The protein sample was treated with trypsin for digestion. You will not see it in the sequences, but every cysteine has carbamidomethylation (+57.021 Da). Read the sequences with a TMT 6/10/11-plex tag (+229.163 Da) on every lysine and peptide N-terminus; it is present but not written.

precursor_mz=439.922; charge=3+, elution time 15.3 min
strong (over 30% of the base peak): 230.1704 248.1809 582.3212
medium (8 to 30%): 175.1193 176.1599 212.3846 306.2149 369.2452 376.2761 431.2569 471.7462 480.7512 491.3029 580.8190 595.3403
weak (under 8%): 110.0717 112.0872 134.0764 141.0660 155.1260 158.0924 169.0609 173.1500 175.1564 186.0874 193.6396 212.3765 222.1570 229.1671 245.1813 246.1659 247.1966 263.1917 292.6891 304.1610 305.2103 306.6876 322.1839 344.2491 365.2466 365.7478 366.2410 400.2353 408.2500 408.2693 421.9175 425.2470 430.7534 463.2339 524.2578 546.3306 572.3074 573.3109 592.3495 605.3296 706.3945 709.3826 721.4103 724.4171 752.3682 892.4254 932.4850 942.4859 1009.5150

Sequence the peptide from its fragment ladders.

Precursor at m/z 439.922 and 3+, hence neutral mass 1316.744 Da.

y-ion ladder, read starting at the C-terminus, from H2O plus a proton (19.018):
y1 376.2761: +357.2583 = K(+229.16)
y2 491.3029: +115.0268 = D
y3 592.3495: +101.0466 = T
y4 706.3945: +114.0450 = N
y6 932.4850: +226.0905 = a mass that would fit E + P
From the final y ion to the full peptide (MH+): 385.27 = R with the terminal +229.16

Reading, N- to C-terminus: R[gap 226.0905]NTDK (unresolved stretches are given as masses).

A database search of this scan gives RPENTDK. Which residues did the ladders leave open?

PE weighs 226.095, for the gap of 226.0905.
Whole peptide: calculated 1316.745 Da, measured 1316.744.

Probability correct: 99%
Annotation: [(112.0872, "imm. R-NH3"), (193.6396, "b1++"), (230.1704, "tag ion"), (306.6876, "b3++"), (376.2761, "y1+"), (463.2339, "b6-NH3++"), (471.7462, "b6++"), (491.3029, "y2+"), (592.3495, "y3+"), (595.3403, "b3-NH3+"), (706.3945, "y4+"), (709.3826, "b4-NH3+"), (932.4850, "y6+"), (942.4859, "b6+")]